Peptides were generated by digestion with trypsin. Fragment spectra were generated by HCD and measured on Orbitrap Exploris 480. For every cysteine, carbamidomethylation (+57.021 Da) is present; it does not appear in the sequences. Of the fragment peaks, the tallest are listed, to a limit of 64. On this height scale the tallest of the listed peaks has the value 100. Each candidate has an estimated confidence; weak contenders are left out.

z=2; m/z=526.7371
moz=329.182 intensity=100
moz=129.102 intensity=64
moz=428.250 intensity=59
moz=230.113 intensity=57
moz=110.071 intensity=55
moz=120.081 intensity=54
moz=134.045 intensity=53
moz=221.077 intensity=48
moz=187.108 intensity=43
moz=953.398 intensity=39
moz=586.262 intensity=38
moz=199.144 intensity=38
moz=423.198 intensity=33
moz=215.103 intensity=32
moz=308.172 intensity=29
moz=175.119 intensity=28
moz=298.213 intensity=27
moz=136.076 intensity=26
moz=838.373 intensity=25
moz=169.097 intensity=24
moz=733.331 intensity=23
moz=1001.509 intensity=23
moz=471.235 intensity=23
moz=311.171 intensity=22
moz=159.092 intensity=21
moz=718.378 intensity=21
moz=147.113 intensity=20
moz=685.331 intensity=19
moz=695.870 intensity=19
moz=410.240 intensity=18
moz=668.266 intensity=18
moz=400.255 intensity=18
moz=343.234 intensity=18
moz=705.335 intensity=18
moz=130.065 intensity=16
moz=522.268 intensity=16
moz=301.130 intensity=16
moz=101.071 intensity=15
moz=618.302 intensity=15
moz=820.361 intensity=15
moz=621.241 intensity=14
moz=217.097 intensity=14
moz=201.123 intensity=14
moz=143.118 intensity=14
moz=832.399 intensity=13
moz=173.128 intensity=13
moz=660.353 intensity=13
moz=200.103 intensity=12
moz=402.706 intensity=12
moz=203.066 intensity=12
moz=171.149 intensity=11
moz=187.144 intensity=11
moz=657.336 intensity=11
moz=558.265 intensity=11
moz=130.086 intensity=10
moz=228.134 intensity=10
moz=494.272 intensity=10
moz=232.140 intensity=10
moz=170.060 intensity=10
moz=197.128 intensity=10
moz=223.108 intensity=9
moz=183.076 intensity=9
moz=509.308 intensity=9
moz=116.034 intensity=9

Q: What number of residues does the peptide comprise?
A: 9 amino acid residues.

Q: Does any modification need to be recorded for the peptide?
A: No, none to report.

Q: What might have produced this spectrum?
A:
  VDGLHYFSD (firm)

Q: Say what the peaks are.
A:
- 110.071: immonium H
- 116.034: y1-H2O
- 120.081: immonium F
- 134.045: y1
- 136.076: immonium Y
- 187.108: a2
- 203.066: y2-H2O
- 215.103: b2
- 221.077: y2
- 308.172: GLH internal
- 423.198: DGLH internal
- 471.235: GLHY internal
- 494.272: a5
- 522.268: b5
- 657.336: a6
- 668.266: y5
- 685.331: b6
- 820.361: y7-H2O
- 832.399: b7
- 838.373: y7
- 953.398: y8

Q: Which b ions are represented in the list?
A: b2, b5, b6 and b7.

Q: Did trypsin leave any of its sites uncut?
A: Zero.